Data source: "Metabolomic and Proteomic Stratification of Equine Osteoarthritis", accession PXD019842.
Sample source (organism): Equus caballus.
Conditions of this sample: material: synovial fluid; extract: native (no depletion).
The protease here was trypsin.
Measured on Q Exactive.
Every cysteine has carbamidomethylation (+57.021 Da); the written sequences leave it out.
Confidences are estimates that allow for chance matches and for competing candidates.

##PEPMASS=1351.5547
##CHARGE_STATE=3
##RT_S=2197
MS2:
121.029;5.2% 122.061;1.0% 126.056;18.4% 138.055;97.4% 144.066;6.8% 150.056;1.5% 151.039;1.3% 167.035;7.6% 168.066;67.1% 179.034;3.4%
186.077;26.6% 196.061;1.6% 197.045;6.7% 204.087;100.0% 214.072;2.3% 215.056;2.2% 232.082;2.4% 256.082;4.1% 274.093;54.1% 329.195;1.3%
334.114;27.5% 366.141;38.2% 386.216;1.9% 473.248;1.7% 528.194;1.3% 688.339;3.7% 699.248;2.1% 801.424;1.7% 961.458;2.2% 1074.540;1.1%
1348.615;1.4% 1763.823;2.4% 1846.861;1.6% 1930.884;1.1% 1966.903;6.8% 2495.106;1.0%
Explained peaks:
| m/z | ion |
|---|---|
| 138.055 | oxonium HexNAc fragment |
| 144.066 | oxonium HexNAc fragment |
| 168.066 | oxonium HexNAc-2H2O |
| 186.077 | oxonium HexNAc-H2O |
| 204.087 | oxonium HexNAc |
| 274.093 | oxonium NeuAc-H2O |
| 329.195 | y(3) |
| 366.141 | oxonium HexHexNAc |
| 386.216 | y(4) |
| 473.248 | y(5) |
| 528.194 | oxonium Hex2HexNAc |
| 688.339 | y(8) |
| 801.424 | y(9) |
| 961.458 | y(10) |
| 1074.540 | y(11) |
| 1348.615 | y(13) |
| 1763.823 | Y0 |
| 1966.903 | Y1 |
ID: NSTLCNLCIGSASGPGR, glycosylated (about 2288 Da of glycan, composition uncertain), taking the precursor as the M+1 isotope peak 90%
Neutral mass: 4051.642 Da